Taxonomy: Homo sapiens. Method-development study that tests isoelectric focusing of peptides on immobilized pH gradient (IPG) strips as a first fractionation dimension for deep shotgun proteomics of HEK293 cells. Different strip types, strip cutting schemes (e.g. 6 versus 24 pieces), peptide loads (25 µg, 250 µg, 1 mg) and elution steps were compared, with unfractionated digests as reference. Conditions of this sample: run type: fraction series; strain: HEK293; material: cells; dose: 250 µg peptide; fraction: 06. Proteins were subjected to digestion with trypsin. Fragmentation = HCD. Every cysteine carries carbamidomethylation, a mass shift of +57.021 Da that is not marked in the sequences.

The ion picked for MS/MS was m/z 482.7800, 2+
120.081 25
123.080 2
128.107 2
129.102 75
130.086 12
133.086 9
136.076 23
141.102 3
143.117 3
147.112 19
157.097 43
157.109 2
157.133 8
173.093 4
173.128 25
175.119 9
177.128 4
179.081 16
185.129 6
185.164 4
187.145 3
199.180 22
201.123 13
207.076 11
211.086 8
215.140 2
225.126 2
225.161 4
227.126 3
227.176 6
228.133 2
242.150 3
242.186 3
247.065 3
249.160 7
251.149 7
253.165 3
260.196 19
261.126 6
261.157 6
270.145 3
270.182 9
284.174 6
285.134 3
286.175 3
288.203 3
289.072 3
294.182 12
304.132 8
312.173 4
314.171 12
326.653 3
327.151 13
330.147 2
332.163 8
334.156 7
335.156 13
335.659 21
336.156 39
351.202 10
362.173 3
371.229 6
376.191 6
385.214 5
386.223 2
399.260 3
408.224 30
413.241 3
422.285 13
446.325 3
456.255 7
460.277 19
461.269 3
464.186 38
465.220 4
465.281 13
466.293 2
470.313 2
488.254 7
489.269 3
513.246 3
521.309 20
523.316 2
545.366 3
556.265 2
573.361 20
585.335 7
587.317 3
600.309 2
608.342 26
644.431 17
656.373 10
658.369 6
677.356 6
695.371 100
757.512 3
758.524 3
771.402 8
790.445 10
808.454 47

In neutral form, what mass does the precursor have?
The m/z less the proton mass (1.00728), all multiplied by 2, is 963.545 Da.

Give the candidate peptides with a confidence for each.
(+43.01)-LLSSLGGFK 90%

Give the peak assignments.
120.081,Imm-F
129.102,a1
130.086,y1-NH3
147.112,y1
157.097,b1
173.128,int(LS-CO)
201.123,int(LS)
228.133,int(LGG)
242.186,a2
261.157,y5++
270.182,b2
294.182,y2
351.202,y3
408.224,y4
521.309,y5
608.342,y6
677.356,y7-H2O
695.371,y7
790.445,y8-H2O
808.454,y8

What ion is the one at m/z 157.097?
The peak at m/z 157.097 is b1: the first residue (L), charge 1+.

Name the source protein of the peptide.
Stalled ribosome sensor GCN1 (GCN1, Q92616), residues 591 to 599.

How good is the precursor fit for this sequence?
Error in ppm: +6.7 (calculated m/z 482.7767).